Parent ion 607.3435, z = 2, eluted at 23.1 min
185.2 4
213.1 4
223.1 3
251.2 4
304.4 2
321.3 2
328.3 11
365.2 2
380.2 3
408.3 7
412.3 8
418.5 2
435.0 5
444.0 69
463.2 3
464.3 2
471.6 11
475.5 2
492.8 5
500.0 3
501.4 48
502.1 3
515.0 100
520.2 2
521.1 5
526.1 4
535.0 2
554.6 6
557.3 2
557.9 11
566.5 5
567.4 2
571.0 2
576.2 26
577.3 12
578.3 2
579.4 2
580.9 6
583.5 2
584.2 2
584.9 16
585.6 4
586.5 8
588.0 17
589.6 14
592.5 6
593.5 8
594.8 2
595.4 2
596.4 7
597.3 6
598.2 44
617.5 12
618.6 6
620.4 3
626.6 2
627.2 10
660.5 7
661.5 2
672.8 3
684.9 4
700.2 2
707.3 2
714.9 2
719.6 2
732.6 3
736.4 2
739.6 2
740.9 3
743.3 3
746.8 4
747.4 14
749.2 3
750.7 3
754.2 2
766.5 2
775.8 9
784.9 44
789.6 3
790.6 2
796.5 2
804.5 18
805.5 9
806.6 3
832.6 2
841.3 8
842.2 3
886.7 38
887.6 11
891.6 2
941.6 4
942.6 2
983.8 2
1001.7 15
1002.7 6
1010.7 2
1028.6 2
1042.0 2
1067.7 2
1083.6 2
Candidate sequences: {"VKGDVDISLPK[Carbamyl]": "tentative, 45%", "something else": "tentative, 55%"}
Precursor neutral mass: 1212.672 Da
Matched peaks: 598.2 = parent-H2O 2+ | 557.9 = y10 2+ | 596.4 = b6-H2O

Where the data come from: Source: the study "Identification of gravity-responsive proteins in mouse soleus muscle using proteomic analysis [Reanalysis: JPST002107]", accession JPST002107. The sample analysed here came from Mus musculus. The digest was prepared with trypsin. The mass spectrometer was LTQ Orbitrap Elite. MS2 resolution: low (0.5 m/z tolerance).